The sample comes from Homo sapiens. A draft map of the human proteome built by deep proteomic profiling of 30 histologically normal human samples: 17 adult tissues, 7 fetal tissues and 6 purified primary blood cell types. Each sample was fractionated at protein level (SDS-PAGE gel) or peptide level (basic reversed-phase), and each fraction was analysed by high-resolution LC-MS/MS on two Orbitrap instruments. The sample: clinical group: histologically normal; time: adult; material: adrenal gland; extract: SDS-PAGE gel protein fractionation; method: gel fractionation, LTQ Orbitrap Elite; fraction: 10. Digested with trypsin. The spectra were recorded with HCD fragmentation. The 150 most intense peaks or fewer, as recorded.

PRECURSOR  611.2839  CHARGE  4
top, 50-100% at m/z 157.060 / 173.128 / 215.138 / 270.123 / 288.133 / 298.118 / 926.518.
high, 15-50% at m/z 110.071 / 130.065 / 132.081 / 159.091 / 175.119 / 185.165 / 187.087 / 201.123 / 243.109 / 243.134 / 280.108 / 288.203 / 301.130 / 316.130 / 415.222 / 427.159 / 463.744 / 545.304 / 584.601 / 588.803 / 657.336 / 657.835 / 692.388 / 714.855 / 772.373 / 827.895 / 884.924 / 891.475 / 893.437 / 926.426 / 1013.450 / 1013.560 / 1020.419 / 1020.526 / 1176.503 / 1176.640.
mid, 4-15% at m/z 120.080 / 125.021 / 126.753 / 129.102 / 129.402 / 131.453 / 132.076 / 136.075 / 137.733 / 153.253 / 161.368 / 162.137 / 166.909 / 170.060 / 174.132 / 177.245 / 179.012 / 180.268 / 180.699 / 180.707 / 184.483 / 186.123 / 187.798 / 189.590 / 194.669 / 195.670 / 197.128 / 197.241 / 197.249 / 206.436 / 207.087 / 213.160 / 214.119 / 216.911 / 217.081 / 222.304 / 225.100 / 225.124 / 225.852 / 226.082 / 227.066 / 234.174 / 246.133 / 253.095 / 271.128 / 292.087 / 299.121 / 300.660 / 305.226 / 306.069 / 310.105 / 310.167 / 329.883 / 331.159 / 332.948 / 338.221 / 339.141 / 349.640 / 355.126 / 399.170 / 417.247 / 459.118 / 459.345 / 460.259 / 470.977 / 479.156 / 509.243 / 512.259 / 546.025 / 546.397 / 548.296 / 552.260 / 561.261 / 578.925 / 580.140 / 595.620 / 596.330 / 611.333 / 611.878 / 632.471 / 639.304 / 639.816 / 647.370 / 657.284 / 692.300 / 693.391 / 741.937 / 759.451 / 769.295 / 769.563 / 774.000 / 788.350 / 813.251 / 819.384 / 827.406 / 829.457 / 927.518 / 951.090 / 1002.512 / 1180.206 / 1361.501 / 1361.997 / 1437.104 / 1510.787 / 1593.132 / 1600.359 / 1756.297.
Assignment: EWEIVN(deam)QDNHYSPHFQEIR
Match confidence: 40%
Runners-up: EWEIVNQDN(deam)HYSPHFQEIR (prob. 35%); EWEIVNQ(deam)DNHYSPHFQEIR (prob. 20%)
The fragments leave the site open.
Source protein: Dopamine beta-hydroxylase (DBH, P09172)
Protein positions: 430-448
Species: Homo sapiens
Precursor neutral mass: 2441.106 Da
What each peak is for the first candidate: 175.12 y1, 288.20 y2, 417.25 y3, 545.30 y4, 692.39 y5, 415.22 y6++, 463.74 y7++, 588.80 y9++, 316.13 b2, 657.34 b5, 1013.45 b16++, 298.12 b2-H2O, 427.16 b3-H2O, 639.30 b5-H2O, 288.13 a2, 110.07 imm. H, 120.08 imm. F, 136.08 imm. Y, 159.09 imm. W, 299.12 b2-H2O iso1, 693.39 y5 iso1